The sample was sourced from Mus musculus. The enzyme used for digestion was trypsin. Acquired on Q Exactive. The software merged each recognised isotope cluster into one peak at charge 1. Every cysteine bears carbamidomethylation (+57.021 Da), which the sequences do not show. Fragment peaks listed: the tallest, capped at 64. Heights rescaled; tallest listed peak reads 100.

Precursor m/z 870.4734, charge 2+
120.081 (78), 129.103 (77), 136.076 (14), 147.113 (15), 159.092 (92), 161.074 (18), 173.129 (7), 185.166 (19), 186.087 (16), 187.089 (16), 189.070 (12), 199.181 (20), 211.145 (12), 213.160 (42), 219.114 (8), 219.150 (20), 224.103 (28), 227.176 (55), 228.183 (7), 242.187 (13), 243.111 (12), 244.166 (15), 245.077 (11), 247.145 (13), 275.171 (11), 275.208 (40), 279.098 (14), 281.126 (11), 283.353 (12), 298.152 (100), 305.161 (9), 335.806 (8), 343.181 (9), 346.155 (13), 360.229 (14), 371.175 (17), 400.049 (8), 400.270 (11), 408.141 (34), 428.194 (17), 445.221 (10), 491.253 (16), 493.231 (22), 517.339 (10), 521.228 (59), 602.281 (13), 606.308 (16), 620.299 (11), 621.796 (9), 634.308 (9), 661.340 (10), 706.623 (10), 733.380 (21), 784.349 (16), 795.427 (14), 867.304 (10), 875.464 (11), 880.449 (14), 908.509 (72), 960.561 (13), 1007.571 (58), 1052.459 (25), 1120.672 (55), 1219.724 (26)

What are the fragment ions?
ion	m/z
y1 +K	147.113
y2 +K	275.208
y4 +EI	517.339
y6 +YD	795.427
y7 +L	908.509
y8 +V	1007.571
y9 +L	1120.672
y10 +V	1219.724
b2 +GM	189.070
b6	521.228
b8 +VL	733.380
y1-H2O	129.103
b7-H2O	602.281
a2	161.074
int GGA	186.087
int FVL	360.229
int YDE	408.141
int VLYD	491.253
imm. F	120.081
imm. Y	136.076

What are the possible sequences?
GMGGAFVLVLYDEIKK 99%

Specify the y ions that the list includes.
y1, y2, y4, y6, y7, y8, y9 and y10.

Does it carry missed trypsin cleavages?
1 skipped, after K15.

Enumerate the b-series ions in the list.
b2, b6 and b8.